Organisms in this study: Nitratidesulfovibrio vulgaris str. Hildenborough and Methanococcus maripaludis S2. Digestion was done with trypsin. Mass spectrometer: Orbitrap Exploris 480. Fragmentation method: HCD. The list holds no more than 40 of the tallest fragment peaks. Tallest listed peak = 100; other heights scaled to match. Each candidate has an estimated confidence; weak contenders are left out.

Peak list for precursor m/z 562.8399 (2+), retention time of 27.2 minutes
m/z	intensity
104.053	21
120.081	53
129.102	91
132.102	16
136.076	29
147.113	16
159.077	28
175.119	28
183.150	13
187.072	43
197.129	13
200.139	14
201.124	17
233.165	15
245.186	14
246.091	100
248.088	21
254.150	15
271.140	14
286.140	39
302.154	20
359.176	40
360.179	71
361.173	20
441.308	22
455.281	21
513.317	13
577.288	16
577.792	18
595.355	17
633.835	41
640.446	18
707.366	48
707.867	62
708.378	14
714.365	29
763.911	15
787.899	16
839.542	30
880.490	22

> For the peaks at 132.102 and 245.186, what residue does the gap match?
The observed gap, 113.084, agrees with the residue mass of leucine or isoleucine (L/I), 113.084.

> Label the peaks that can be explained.
y1 132.10; a2 159.08; b2 187.07; y2 245.19; int AQA 271.14; b3 286.14; y4 441.31; y6 640.45; y8 839.54; b9 880.49

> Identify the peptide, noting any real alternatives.
DAVAQAKPVLL [99%]

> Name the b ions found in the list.
b2, b3 and b9.